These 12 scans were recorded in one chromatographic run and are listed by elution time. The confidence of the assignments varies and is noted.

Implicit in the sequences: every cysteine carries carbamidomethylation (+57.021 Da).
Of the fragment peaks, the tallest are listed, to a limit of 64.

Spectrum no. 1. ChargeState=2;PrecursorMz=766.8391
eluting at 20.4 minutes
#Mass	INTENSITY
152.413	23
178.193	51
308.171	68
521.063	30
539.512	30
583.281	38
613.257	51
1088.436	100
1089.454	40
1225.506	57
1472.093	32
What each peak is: 308.17 = b3, 583.28 = y5, 613.26 = y11(2+), 1088.44 = y10, 1225.51 = y11
Peptide call: IGHHSTSDDSSAYR - 60%; alternatively something unlisted - 40%

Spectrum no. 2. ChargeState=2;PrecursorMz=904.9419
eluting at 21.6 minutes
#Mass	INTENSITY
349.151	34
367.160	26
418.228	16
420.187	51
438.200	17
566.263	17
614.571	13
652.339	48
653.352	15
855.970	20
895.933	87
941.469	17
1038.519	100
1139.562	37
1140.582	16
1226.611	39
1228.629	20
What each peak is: 367.16 = b4-NH3, 418.23 = y4, 438.20 = b5-NH3, 652.34 = y6, 895.93 = precursor-H2O(2+), 941.47 = y9, 1038.52 = y10, 1139.56 = y11, 1226.61 = y12
Peptide call: QPASAQSTPSTTPHSSPK - 90%
Precursor mass error: -0.4 ppm
Bond coverage: 6 of 17
From protein: Putative monooxygenase p33MONOX (KIAA1191, Q96A73)

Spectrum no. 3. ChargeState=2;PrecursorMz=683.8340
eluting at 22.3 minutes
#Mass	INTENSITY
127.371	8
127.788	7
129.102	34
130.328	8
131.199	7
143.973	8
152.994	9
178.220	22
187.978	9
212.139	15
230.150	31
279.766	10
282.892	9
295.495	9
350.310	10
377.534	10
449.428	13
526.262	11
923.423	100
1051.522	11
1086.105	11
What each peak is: 526.26 = y10(2+), 923.42 = y9, 1051.52 = y10
Peptide call: VDTKPSATSSSMR - 60%; alternatively something unlisted - 40%

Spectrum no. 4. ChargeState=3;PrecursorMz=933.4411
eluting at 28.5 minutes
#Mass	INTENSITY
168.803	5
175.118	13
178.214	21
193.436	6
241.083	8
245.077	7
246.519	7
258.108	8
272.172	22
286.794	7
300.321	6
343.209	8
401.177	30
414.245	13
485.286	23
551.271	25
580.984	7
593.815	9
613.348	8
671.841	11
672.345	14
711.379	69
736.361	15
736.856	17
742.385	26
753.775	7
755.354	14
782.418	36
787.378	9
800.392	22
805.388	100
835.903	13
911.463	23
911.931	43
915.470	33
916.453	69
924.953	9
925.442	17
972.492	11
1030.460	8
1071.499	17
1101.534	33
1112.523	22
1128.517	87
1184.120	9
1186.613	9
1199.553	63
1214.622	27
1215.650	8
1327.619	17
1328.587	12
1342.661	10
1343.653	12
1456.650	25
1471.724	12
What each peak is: 175.12 = y1, 258.11 = internal QE, 272.17 = y2, 343.21 = y3, 414.25 = y4, 485.29 = y5, 551.27 = b12(2+), 613.35 = b6, 671.84 = b14(2+), 672.35 = b14(2+) iso1, 711.38 = y7, 736.36 = b15(2+), 736.86 = b15(2+) iso1, 782.42 = y8, 800.39 = b16(2+), 835.90 = b17(2+), 911.46 = y9, 972.49 = b11, 1071.50 = y10, 1101.53 = b12, 1128.52 = y11, 1199.55 = y12, 1214.62 = b13, 1327.62 = y13, 1342.66 = b14, 1343.65 = b14 iso1, 1456.65 = y14, 1471.72 = b15
Peptide call: KRGEAASGSGAELQEQAGCEAPEAAAPR - 99%
Precursor mass error: -1.2 ppm
Bond coverage: 17 of 27
From protein: Protein FAM8A1 (FAM8A1, Q9UBU6)

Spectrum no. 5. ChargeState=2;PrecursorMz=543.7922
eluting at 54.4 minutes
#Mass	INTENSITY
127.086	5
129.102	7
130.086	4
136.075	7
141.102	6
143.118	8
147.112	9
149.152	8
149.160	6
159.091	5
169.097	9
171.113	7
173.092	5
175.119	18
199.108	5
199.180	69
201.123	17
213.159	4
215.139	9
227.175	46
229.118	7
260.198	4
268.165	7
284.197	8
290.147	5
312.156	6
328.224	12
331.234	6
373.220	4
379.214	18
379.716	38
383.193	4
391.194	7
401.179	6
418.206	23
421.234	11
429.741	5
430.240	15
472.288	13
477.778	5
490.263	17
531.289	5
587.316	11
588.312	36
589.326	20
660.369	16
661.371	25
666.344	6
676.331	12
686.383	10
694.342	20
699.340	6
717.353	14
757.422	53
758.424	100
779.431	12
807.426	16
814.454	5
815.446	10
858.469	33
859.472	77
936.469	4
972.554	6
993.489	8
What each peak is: nothing assigned
Peptide call: not identified
Part of the spectrum fits: LITPAVVSER, 2+, precursor 542.82. Ions: 175.12 = y1, 227.18 = b2, 328.22 = b3, 391.19 = y3, 490.26 = y4, 589.33 = y5, 660.37 = y6, 757.42 = y7, 858.47 = y8

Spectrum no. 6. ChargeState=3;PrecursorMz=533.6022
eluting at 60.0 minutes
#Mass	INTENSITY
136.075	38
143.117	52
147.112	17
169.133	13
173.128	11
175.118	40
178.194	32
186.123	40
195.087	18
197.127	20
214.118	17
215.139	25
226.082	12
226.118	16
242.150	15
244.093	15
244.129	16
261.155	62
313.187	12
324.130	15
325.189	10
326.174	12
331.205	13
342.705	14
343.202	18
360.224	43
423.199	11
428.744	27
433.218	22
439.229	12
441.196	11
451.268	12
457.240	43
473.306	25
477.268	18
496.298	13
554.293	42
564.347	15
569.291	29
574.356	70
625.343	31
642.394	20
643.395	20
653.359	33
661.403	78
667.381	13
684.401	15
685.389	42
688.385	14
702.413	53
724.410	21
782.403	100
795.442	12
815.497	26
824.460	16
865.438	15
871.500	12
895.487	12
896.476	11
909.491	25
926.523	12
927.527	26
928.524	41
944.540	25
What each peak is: 143.12 = a2, 175.12 = y1, 496.30 = y4, 625.34 = y5, 724.41 = y6, 795.44 = y7, 909.49 = y8
Peptide call: GLSTAEMNAVEAIHR - 90%
Precursor mass error: -2.2 ppm
Bond coverage: 6 of 14
From protein: Suppressor of tumorigenicity 7 protein (ST7, Q9NRC1)
Likely interfering peptide: NVKDPVEIQTLVNK, 3+, precursor 532.97. Ions: 147.11 = y1, 214.12 = b2, 261.16 = y2, 360.22 = y3, 457.24 = b4, 473.31 = y4, 554.29 = b5, 574.36 = y5, 653.36 = b6, 702.41 = y6, 782.40 = b7, 815.50 = y7, 895.49 = b8, 944.54 = y8

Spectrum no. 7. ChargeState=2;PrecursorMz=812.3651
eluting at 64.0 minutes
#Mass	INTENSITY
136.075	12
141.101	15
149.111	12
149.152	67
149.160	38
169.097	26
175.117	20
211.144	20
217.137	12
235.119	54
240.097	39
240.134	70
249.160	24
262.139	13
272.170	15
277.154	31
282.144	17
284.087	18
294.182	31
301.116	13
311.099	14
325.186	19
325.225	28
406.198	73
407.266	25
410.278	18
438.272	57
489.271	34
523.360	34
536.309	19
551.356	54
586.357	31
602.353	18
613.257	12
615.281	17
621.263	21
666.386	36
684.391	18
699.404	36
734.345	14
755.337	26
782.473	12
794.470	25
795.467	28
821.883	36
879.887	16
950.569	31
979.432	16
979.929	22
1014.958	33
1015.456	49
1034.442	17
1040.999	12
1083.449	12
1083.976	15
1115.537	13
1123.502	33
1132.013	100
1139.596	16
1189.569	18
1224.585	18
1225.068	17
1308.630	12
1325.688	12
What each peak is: nothing assigned
Peptide call: unidentified

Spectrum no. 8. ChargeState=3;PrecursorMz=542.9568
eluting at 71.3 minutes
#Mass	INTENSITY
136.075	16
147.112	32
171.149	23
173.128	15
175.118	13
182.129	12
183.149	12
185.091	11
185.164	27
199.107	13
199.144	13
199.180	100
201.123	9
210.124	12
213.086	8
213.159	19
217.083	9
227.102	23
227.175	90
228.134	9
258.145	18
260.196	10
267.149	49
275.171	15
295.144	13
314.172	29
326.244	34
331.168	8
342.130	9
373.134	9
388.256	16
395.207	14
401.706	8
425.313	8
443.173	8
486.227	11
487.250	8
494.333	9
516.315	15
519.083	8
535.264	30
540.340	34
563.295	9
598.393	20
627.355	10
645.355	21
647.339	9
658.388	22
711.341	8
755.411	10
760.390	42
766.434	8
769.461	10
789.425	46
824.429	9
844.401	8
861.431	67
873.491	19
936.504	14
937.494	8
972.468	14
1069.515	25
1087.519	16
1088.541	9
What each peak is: 147.11 = y1, 171.15 = internal VV-CO, 185.09 = internal DP-CO, 185.16 = internal LV-CO, 199.11 = internal PE-CO, 199.14 = internal VV, 199.18 = a2, 213.09 = internal DP, 213.16 = internal LV, 217.08 = internal TD, 227.10 = internal PE, 227.18 = b2, 258.15 = y2-NH3, 275.17 = y2, 314.17 = y5-H2O(2+), 326.24 = b3, 342.13 = internal DPE, 373.13 = internal DEQ, 388.26 = y3, 425.31 = b4, 516.32 = y4, 535.26 = y9-H2O(2+), 540.34 = b5, 627.36 = y5-H2O, 645.36 = y5, 760.39 = y6, 766.43 = b7, 844.40 = y7-NH3, 861.43 = y7, 972.47 = y8-H2O, 1069.52 = y9-H2O, 1087.52 = y9
Peptide call: LLVVDPETDEQLQK - 99%
Precursor mass error: -1.6 ppm
Bond coverage: 11 of 13
From protein: Na(+)/H(+) exchange regulatory cofactor NHE-RF1 (NHERF1, O14745)

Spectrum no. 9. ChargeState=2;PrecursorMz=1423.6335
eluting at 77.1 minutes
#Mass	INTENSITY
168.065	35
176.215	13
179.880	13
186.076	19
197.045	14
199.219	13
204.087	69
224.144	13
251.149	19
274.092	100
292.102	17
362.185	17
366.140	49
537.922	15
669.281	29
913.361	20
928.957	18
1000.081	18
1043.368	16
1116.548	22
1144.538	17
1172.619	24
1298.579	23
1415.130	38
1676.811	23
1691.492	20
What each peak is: 251.15 = b2, 362.19 = b3-H2O, 669.28 = b6, 913.36 = b8, 1172.62 = y10, 1298.58 = y22(2+), 1415.13 = precursor-NH3(2+), 1676.81 = y14
Peptide call: HLESSDEDEKMDEESAQIEEVLQR - 60%; alternatively something unlisted - 40%

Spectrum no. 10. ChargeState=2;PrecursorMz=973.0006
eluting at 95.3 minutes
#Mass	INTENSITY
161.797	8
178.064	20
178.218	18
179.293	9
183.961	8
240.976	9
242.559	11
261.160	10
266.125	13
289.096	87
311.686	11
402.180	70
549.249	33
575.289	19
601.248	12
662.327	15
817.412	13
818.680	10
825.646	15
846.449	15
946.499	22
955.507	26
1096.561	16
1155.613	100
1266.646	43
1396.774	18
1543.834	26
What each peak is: 261.16 = internal LF, 266.13 = internal HQ, 289.10 = b2, 402.18 = b3, 549.25 = b4, 575.29 = y4, 662.33 = b5, 817.41 = y6, 1155.61 = y10, 1266.65 = y11-NH3, 1396.77 = y12, 1543.83 = y13
Peptide call: CQLFIQPAGILEHQYK - 90%
Precursor mass error: -3.1 ppm
Bond coverage: 7 of 15
From protein: Intermembrane lipid transfer protein VPS13C (VPS13C, Q709C8)

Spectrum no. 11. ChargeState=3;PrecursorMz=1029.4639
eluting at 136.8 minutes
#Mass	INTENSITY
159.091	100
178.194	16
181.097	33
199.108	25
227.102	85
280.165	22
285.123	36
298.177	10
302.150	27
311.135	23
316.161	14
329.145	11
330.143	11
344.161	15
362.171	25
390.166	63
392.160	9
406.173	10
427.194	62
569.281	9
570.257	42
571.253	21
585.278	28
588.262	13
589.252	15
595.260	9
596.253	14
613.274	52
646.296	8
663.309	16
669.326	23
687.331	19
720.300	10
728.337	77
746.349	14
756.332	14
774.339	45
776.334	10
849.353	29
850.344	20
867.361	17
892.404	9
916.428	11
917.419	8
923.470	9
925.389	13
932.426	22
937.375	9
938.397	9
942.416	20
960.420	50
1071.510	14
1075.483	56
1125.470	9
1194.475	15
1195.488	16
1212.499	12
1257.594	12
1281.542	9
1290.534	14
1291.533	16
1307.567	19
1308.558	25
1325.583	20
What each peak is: 159.09 = Imm-W, 181.10 = internal PT-H2O, 199.11 = internal PT, 227.10 = internal PE, 280.17 = internal SLP-H2O, 298.18 = internal SLP, 302.15 = y2, 311.14 = b3-H2O, 329.15 = b3, 330.14 = internal GSGQ, 344.16 = internal YPT-H2O, 362.17 = internal YPT, 390.17 = internal PEY, 392.16 = internal YNN, 406.17 = internal QYN, 427.19 = internal PGSGQ, 613.27 = y6-H2O, 687.33 = internal PEYPTV, 720.30 = b6, 728.34 = y7, 849.35 = b7-H2O, 850.34 = b7-NH3, 867.36 = b7, 937.38 = b8-NH3, 960.42 = y9-H2O, 1075.48 = y10, 1125.47 = b10, 1194.48 = b11-H2O, 1195.49 = b11-NH3, 1212.50 = b11, 1257.59 = y12-H2O, 1307.57 = b12-H2O, 1308.56 = b12-NH3, 1325.58 = b12
Peptide call: EAQYNNFSGNSLPEYPTVPSYPGSGQWP - 90%
Precursor mass error: -1.0 ppm
Bond coverage: 9 of 27
From protein: Secretory carrier-associated membrane protein 4 (SCAMP4, Q969E2)

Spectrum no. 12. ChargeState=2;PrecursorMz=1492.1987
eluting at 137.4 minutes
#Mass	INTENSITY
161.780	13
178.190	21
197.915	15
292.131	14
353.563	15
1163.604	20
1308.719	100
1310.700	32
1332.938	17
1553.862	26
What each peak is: 292.13 = b2, 1308.72 = y11
Peptide call: YQTDCAPNNGYFMIPLYDKGDFILK - 60%; alternatively something unlisted - 40%

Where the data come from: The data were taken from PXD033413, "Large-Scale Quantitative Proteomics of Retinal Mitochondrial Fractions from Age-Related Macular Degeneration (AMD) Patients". The specimen is from Homo sapiens. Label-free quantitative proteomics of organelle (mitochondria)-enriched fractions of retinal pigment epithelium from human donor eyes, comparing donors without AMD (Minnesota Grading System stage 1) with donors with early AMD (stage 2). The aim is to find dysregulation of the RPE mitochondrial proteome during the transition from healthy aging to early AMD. Sample conditions: material: retinal pigment epithelium, organelle-enriched fraction; clinical group: early AMD (Minnesota Grading System stage 2). Digest: trypsin. Recorded on Orbitrap Fusion Lumos.